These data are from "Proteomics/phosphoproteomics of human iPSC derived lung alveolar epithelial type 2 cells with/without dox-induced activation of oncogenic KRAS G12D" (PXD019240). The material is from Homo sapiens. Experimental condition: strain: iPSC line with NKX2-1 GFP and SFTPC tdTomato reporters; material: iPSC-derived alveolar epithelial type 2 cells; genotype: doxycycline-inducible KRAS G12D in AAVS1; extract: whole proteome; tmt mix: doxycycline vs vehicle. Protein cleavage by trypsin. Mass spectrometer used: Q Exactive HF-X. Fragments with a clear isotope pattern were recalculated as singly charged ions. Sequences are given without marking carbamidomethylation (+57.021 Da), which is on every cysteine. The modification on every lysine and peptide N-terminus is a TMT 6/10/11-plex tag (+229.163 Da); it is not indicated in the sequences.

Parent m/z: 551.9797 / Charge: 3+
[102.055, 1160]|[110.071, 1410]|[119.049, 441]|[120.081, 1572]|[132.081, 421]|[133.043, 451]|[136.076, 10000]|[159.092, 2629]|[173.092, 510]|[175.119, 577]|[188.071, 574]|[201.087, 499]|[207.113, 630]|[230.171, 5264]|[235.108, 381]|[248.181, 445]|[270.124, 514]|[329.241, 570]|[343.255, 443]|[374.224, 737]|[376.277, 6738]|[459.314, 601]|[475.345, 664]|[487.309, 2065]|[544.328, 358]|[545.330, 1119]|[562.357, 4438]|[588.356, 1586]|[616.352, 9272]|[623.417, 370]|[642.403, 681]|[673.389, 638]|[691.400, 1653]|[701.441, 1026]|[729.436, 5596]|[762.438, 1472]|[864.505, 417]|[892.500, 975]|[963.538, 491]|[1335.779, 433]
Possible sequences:
1. SGLELYAEWK 0.99
Calculated monoisotopic mass: 1652.9180 Da; Mass error: -0.4 ppm; Intensity explained: 86%; Bond coverage: 8 of 9; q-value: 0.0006; Precursor neutral mass: 1652.917 Da; Residues the ladder does not order: S1-G2
Ion assignments:
376.277,y1
562.357,y2
691.400,y3
762.438,y4
374.224,b2
487.309,b3
616.352,b4
729.436,b5
892.500,b6
963.538,b7
545.330,y2-NH3
673.389,y3-H2O
459.314,a3
588.356,a4
701.441,a5
864.505,a6
173.092,AE-CO internal
201.087,AE internal
207.113,YA-CO internal
235.108,YA internal
102.055,immonium E
136.076,immonium Y
159.092,immonium W
230.171,cleaved tag